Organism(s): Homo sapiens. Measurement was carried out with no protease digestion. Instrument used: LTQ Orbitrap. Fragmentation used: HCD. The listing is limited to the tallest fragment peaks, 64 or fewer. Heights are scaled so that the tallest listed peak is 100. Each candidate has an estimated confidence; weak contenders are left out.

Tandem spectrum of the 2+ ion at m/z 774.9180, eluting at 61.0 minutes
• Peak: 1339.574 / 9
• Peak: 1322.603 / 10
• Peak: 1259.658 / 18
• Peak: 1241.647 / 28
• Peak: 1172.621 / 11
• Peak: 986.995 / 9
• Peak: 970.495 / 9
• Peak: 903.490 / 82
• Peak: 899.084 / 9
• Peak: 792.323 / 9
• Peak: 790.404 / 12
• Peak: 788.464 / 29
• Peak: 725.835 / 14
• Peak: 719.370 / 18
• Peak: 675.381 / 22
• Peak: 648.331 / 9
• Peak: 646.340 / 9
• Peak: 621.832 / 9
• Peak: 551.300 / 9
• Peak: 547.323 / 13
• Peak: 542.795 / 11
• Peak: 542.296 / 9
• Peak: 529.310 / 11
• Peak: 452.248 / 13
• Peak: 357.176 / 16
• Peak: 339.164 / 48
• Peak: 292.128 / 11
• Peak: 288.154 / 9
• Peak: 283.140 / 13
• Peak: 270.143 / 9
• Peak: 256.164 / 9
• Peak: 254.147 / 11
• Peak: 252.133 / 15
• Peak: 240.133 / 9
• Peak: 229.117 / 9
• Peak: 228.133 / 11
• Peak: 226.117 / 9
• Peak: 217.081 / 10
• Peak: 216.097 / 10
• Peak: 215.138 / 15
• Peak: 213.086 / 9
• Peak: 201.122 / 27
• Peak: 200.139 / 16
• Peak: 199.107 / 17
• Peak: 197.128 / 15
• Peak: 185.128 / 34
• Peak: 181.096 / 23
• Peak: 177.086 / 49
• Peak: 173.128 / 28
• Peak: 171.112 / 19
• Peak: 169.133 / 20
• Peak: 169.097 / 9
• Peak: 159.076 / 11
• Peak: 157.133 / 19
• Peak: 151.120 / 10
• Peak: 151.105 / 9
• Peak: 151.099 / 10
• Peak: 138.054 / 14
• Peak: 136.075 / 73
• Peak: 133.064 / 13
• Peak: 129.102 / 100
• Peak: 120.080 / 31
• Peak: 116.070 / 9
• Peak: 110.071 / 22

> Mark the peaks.
177.086  y2 +SA
646.340  y7
185.128  b2 +IA
256.164  b3 +A
547.323  b5 +KY
675.381  b6 +Q
788.464  b7 +L
903.490  b8 +D
452.248  b8^2+
551.300  b10^2+ +PT
1172.621  b11 +A
1259.658  b12 +S
159.076  y2-H2O
529.310  b5-H2O
542.296  b10-H2O^2+
1241.647  b12-H2O
157.133  a2
252.133  int. PTA-H2O
270.143  int. PTA
288.154  int. SIS
357.176  int. QLD
136.075  immonium Y
542.795  b10-H2O^2+ M+1

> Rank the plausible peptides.
IAAKYQLDPTASISA
Confidence: 99%
Alternatives: none close

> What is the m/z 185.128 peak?
Peak m/z 185.128 -> b2: the first 2 residues (IA), charge 1+.